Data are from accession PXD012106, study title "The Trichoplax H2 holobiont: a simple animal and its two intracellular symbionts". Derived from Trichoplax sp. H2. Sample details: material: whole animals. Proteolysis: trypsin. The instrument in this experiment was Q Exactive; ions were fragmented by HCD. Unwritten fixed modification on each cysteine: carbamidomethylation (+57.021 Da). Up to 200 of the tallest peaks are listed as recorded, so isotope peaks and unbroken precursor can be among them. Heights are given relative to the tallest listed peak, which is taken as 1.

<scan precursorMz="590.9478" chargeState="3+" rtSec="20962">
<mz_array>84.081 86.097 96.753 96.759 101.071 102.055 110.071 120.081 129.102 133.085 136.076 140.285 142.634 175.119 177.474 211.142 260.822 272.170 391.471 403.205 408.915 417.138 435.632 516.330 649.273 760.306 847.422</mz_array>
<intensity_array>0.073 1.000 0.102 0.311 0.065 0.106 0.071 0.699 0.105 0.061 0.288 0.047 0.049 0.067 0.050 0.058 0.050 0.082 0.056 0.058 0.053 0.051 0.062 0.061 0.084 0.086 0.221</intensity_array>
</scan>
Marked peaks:
175.119 y1
272.170 y2
403.205 y3
649.273 y5
516.330 b4
847.422 b7
760.306 y6-NH3
120.081 b2-NH3++
86.097 imm L/I
101.071 imm Q
Sequence: RVFITDDFQDMMPR 90%
Elemental formula: C77H119N21O23S2
Calculated monoisotopic mass: 1769.8229 Da
Share of listed intensity explained: 60%
Bond coverage: 6 of 13